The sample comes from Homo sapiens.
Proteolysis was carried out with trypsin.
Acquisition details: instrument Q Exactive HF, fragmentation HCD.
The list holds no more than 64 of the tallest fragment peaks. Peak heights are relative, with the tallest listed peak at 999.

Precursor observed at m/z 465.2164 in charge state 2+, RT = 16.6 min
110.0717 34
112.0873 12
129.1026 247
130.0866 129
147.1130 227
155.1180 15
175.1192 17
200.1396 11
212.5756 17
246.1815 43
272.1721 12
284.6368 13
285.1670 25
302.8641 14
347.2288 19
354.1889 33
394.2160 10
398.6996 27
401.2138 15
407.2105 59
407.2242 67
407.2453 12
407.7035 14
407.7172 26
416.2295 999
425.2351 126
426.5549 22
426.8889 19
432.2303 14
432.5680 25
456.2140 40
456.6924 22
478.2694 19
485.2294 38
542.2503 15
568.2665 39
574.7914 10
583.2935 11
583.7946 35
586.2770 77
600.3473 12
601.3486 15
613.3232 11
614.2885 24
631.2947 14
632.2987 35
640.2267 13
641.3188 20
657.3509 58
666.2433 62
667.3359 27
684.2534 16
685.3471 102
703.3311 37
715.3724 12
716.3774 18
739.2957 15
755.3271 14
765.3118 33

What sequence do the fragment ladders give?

For precursor m/z 465.2164 and charge 2+: neutral mass 928.418 Da.

The y ions, taken from the C-terminus, build up from water plus a proton (19.018):
y1 147.1130: +128.0952 = K
y2 246.1815: +99.0685 = V
y3 347.2288: +101.0473 = T
y4 478.2694: +131.0406 = M
The whole peptide (MH+) lies 451.16 above the last y ion, matching an unread stretch

b-ion ladder, read starting at the N-terminus, from a single proton (1.007):
b2 285.1670: +284.1597 = a gap that could be Q + R
b ion 684.2534: +399.0864 = an unread stretch
From the end of the b ladder to the whole peptide (MH+, less water): 227.16 = a gap that could be K + V

From b 285.1670, y 478.2694 and the neutral mass: 167.00 = S(+79.97)

Combined: <gap 284.1597>S(+79.97)MTVK. These steps give only the mass of each gap.

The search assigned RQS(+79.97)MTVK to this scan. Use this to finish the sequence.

RQ weighs 284.160, for the gap of 284.1597.
The whole peptide comes to 928.420 Da, against 928.418 measured.

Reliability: 0.99
Explained peaks: {"imm. R-NH3": 112.0873, "y1-H2O": 129.1026, "y1-NH3": 130.0866, "y1": 147.1130, "y2": 246.1815, "b2": 285.1670, "y3": 347.2288, "b3-H3PO4": 354.1889, "p-H3PO4++": 416.2295, "p-H2O++": 456.2140, "y4": 478.2694, "b4-H3PO4": 485.2294, "b5-H3PO4": 586.2770, "b5-H2O": 666.2433, "b5": 684.2534, "b6-H3PO4": 685.3471, "b6-H2O": 765.3118}